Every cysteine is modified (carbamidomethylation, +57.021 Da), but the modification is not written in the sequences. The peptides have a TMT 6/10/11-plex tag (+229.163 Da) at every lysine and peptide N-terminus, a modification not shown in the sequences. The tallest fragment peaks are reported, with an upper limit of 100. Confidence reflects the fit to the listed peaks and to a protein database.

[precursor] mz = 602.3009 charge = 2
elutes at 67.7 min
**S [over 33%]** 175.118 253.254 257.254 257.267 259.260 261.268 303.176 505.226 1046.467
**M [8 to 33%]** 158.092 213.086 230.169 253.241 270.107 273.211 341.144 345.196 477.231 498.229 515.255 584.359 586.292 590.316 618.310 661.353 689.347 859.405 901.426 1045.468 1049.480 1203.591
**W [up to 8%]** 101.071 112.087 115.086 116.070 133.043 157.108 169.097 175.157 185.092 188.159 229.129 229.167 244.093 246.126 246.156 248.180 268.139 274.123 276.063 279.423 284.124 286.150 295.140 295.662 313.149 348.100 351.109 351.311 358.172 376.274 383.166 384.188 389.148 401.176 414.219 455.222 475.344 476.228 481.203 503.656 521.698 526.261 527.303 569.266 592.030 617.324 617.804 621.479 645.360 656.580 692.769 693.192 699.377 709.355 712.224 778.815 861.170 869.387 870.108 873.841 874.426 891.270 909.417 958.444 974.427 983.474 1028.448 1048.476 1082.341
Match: DCIAPDGAR
Confidence in the match: 0.99
Other possibilities: none found
Molecular formula: C46[13C]4H83N14[15N]O17S
Precursor mass error: -3.7 ppm
Bonds covered: 7 of 8
Protein: Uncharacterized protein (MGAL_10B011292, A0A8B6C4V1)
Residues: 330-338
Species: Mytilus galloprovincialis
Neutral mass: 1202.587 Da
Residues the ladder does not order: P5-D6
Marked peaks: 112.09 [Imm-R-NH3], 133.04 [Imm-C(cam)], 157.11 [y1-H2O], 158.09 [y1-NH3], 169.10 [int. AP], 175.12 [y1], 185.09 [int. PD-CO], 213.09 [int. PD], 229.13 [y2-NH3], 230.17 [intact tag], 244.09 [int. DGA], 246.13 [int. CI-CO], 246.16 [y2], 270.11 [int. PDG], 274.12 [int. CI], 284.12 [int. APD], 286.15 [y3-NH3], 303.18 [y3], 341.14 [int. APDG], 345.20 [b1], 401.18 [y4-NH3], 477.23 [a2], 498.23 [y5-NH3], 505.23 [b2], 515.26 [y5], 569.27 [y6-NH3], 586.29 [y6], 590.32 [a3], 618.31 [b3], 661.35 [a4], 689.35 [b4], 699.38 [y7], 859.41 [y8], 901.43 [b6], 958.44 [b7], 1203.59 [p]

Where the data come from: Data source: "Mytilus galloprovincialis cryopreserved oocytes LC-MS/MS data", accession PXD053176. Species: Mytilus galloprovincialis. The protease here was trypsin. Source instrument: LTQ Orbitrap Elite.